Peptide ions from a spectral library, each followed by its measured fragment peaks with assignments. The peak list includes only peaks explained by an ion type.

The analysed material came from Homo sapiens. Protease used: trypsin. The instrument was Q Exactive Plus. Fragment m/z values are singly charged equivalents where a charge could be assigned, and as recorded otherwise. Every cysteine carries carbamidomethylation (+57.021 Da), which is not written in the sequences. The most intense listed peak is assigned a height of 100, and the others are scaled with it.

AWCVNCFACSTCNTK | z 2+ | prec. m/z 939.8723
129.102 5 y1-H2O
133.043 36 imm(C(cam))
147.112 9 y1
230.128 12 a2
232.112 15 internal CV-CO
248.160 9 y2
258.123 51 b2
260.106 12 internal CV
362.202 11 y3
374.148 12 internal CVN
418.154 58 b3
522.233 18 y4
623.279 11 y5
710.313 26 y6
811.306 10 y13++
870.340 43 y7
1088.446 43 y9
1248.480 25 y10
1362.523 100 y11
1461.584 39 y12
1621.627 21 y13
Estimated probability: 0.99

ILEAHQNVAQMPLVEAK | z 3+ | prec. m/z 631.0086
101.071 15 imm(Q)
104.053 15 imm(M)
129.102 20 y1-H2O
147.113 7 y1
199.181 40 a2
200.103 5 internal AQ
200.140 12 y2-H2O
227.176 20 b2
328.702 10 y6++
347.192 5 y3
403.711 15 b7++
552.793 6 b10++
656.399 100 y6
787.442 31 y7
806.415 21 b7
877.491 56 a8
898.471 16 y8-NH3
905.485 35 b8
915.497 41 y8
976.520 20 b9
986.532 22 y9
1104.583 16 b10
1428.729 9 b13-NH3
1664.842 33 y15
1777.927 16 y16
Estimated probability: 0.99